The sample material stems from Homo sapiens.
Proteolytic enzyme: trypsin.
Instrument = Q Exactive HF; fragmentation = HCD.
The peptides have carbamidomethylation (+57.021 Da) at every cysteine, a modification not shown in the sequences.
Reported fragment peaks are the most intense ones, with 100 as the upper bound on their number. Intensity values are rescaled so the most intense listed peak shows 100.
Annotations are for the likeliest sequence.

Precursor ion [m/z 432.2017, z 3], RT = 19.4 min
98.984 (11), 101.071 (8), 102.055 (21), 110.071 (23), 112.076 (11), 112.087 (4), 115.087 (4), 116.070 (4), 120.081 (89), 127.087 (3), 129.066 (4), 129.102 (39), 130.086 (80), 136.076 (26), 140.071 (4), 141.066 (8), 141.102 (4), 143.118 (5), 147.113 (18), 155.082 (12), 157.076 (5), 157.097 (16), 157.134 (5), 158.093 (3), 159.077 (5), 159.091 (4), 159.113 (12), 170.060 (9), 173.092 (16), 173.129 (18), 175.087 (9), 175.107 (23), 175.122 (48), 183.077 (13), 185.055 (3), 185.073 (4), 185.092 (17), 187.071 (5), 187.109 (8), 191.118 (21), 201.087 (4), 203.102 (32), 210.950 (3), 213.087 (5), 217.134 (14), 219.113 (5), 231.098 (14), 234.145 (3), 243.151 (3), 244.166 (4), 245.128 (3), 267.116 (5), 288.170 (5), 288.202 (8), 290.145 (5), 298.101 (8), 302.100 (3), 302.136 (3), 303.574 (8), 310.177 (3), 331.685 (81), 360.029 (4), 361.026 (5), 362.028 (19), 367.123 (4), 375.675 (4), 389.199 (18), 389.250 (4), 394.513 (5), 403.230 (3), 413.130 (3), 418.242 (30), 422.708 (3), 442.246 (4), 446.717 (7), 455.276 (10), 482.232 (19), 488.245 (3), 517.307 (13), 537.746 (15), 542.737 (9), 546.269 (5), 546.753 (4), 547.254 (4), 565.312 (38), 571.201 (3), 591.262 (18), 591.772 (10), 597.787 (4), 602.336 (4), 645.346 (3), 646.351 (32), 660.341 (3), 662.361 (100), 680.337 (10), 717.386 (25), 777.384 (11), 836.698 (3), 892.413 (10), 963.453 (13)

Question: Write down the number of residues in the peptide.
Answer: A total of 11 residues.

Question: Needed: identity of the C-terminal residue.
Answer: R = arginine.

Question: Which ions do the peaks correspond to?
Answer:
y1 +R: 175.122
y2 +D: 290.145
y3 +K: 418.242
y4 +F: 565.312
y5 +P: 662.361
y5²⁺: 331.685
y6 +D: 777.384
y6²⁺: 389.199
y7 +D: 892.413
y7²⁺: 446.717
y8 +A: 963.453
y8²⁺: 482.232
y9²⁺ +E: 546.753
b2 +TT: 203.102
y1-NH3: 158.093
y5-NH3: 645.346
y9-H2O²⁺: 537.746
b2-H2O: 185.092
a2: 175.107
AD-CO internal: 159.077
EA-CO internal: 173.092
EA-H2O internal: 183.077
AD internal: 187.071
EA internal: 201.087
DP internal: 213.087
PF-CO internal: 217.134
TE internal: 231.098
PF internal: 245.128
ADD internal: 302.100
TEA internal: 302.136
imm(E): 102.055
imm(R-NH3): 112.087
imm(F): 120.081
y9²⁺ iso1: 547.254

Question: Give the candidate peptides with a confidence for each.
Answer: TTEADDPFKDR
Conf.: 99%

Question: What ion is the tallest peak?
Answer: The signal at m/z 662.361 is annotated y5: the last 5 residues (PFKDR), charge 1+.